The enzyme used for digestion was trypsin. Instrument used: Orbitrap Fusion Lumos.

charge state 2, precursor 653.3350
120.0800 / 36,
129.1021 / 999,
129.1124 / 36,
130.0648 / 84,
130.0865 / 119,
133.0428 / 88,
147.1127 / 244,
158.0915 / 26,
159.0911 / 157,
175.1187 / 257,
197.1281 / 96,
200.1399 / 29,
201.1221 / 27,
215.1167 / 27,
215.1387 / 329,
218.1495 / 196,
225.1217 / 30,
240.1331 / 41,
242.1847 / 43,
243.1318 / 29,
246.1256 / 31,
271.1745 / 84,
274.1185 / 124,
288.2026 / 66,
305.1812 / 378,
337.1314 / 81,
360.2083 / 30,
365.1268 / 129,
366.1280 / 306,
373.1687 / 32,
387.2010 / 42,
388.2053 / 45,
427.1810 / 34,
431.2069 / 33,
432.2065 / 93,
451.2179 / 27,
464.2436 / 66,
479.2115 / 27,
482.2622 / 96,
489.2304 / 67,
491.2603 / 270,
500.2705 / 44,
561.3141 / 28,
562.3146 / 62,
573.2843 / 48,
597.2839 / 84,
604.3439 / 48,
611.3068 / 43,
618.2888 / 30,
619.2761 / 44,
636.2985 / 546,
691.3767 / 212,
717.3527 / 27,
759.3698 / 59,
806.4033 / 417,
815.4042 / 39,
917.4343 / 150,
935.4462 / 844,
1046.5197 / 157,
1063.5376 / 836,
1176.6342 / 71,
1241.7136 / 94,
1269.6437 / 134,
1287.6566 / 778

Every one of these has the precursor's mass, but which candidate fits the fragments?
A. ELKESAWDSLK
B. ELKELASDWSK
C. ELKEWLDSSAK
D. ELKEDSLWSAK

The answer is D.

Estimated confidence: 99%
Marked peaks: 129.10 is y1-H2O; 130.09 is y1-NH3; 147.11 is y1; 159.09 is immonium W; 200.14 is y2-H2O; 201.12 is y2-NH3; 215.14 is a2; 218.15 is y2; 225.12 is b2-H2O; 242.18 is internal LK; 243.13 is b2; 246.13 is internal WS-CO; 274.12 is internal WS; 305.18 is y3; 373.17 is internal KED; 387.20 is internal SLW; 482.26 is b4-H2O; 491.26 is y4; 500.27 is b4; 597.28 is b5-H2O; 604.34 is y5; 691.38 is y6; 806.40 is y7; 917.43 is y8-H2O; 935.45 is y8; 1046.52 is y9-NH3; 1063.54 is y9; 1176.63 is y10